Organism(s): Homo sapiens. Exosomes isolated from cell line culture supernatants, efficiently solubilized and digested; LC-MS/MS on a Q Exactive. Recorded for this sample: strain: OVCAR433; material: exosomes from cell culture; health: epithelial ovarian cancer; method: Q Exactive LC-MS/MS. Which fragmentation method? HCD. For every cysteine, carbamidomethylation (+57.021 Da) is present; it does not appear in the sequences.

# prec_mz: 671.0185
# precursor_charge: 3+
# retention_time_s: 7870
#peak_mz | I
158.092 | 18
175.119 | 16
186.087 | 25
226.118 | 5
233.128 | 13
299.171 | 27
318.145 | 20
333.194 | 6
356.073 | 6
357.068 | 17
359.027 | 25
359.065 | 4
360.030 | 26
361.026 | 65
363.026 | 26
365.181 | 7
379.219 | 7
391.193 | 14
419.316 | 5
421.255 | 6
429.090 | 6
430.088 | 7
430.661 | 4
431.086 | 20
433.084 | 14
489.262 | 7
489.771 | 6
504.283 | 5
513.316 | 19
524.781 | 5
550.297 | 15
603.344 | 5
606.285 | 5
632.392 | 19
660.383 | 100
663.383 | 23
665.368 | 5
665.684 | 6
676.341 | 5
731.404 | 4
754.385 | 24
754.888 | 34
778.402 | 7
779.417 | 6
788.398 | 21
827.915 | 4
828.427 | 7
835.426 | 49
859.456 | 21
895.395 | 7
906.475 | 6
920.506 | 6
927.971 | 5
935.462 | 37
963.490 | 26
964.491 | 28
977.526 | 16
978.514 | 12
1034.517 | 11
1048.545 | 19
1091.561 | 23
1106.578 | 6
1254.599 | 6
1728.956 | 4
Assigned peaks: 175.119 y1+; 421.255 y3+; 550.297 y4+; 663.383 y5+; 778.402 y6+; 835.426 y7+; 906.475 y8+; 963.490 y9+; 1034.517 y10+; 1091.561 y11+; 1254.599 y12+; 676.341 y13++; 927.971 y18++; 513.316 b5+; 660.383 b6+; 379.219 b7++; 920.506 b8+; 977.526 b9+; 489.262 b9++; 1048.545 b10+; 524.781 b10++; 158.092 y1-NH3+; 186.087 GAG internal; 318.145 PYG internal; 964.491 y9+ 13C
Peptide matches:
  RGVSLFPYGAGAGDLEFVR, probability 0.99
Modifications: none
Chemical formula: C92H139N25O26
Precursor mass error: +0.7 ppm
Species: Homo sapiens
Neutral mass: 2010.034 Da